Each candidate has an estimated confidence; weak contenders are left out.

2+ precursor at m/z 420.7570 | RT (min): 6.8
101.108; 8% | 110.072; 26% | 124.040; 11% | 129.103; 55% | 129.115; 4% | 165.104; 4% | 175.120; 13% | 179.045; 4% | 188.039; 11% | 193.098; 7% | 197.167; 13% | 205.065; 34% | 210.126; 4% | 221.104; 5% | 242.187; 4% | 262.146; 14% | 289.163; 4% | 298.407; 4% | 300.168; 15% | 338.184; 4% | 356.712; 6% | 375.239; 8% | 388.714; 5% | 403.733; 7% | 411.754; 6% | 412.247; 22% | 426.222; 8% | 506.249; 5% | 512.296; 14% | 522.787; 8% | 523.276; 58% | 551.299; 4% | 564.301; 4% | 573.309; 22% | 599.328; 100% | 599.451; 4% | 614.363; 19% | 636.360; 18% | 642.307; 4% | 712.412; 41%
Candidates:
  KISHLSR (99%)
PTMs: none
Formula: C36H65N13O10
Backbone bonds with an ion: 5 of 6
Precursor neutral mass: 839.499 Da
Stretches of unproven order: L5-S6
Marked peaks: [(599.328, "y5"), (712.412, "y6"), (110.072, "imm(H)"), (412.247, "prec-NH3^2"), (300.168, "y5^2"), (512.296, "y4"), (175.120, "y1"), (101.108, "a1"), (375.239, "y3"), (411.754, "prec-H2O^2"), (356.712, "y6^2"), (129.115, "imm(R)"), (338.184, "int ISH"), (242.187, "b2")]

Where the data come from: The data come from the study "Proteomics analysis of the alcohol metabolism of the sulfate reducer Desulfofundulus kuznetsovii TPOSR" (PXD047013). Material from Desulfofundulus sp. TPOSR was analysed. Sample conditions: strain: TPOSR (DSM 110707); genome: GCF_011393055.1; material: cells; treatment: lactate (20 mM) as electron donor; time: mid-exponential phase. Proteolysis was carried out with trypsin. Tandem mass spectra were obtained on Orbitrap Exploris 480 by means of HCD fragmentation.